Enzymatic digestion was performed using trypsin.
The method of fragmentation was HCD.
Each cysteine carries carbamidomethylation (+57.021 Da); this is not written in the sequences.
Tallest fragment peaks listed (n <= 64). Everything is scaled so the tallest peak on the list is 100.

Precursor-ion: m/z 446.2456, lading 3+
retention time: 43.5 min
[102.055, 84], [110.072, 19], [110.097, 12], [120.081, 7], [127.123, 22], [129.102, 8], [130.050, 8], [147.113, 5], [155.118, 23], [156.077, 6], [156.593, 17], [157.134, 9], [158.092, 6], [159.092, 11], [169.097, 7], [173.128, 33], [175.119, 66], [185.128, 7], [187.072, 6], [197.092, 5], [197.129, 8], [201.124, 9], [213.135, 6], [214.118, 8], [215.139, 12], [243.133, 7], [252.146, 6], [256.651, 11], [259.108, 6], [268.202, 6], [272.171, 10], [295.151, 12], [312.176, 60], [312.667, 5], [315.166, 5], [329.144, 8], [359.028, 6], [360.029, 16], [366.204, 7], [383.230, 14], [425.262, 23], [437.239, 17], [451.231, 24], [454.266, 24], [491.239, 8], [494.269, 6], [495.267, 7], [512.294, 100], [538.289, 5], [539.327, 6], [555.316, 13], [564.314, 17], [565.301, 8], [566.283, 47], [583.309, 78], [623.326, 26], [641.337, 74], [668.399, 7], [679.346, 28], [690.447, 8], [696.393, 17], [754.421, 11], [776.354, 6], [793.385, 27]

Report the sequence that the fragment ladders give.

Charge 3+ and m/z 446.2456 put the neutral mass of the precursor at 1335.715 Da.

y ladder as read from the C-terminus, with water plus a proton (19.018) as the base:
y1 175.119: +156.101 = R
y2 312.176: +137.057 = H
y3 425.262: +113.086 = L/I
y4 512.294: +87.032 = S
y5 641.337: +129.043 = E
y6 754.421: +113.084 = L/I
How far from the last y ion to MH+? 582.30 = a gap (residues unknown)

b series, reading in from the N-terminus, initial value a proton (1.007):
b1 155.118: +154.111 = K with the terminal +26.02
b2 268.202: +113.084 = L/I
b3 383.230: +115.028 = D
b4 454.266: +71.036 = A
b5 583.309: +129.043 = E
b6 696.393: +113.084 = L/I

So the match is (+26.02)-KLDAEIESIHR, and its mass works out to 1335.715 Da. The masses do not tell L from I, so that choice is not read from the ladders.

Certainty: 90%
Marked peaks: 102.055 [immonium E], 110.072 [immonium H], 127.123 [a1], 155.118 [b1], 156.593 [y2²⁺], 158.092 [y1-NH3], 173.128 [int(SI-CO)], 175.119 [y1], 187.072 [int(DA)], 201.124 [int(SI)], 213.135 [y3²⁺], 215.139 [int(EI-CO)], 243.133 [int(EI)], 256.651 [y4²⁺], 268.202 [b2], 295.151 [y2-NH3], 312.176 [y2], 366.204 [b3-NH3], 383.230 [b3], 425.262 [y3], 437.239 [b4-NH3], 454.266 [b4], 495.267 [y4-NH3], 512.294 [y4], 555.316 [a5], 565.301 [b5-H2O], 566.283 [b5-NH3], 583.309 [b5], 623.326 [y5-H2O], 641.337 [y5], 668.399 [a6], 696.393 [b6], 754.421 [y6]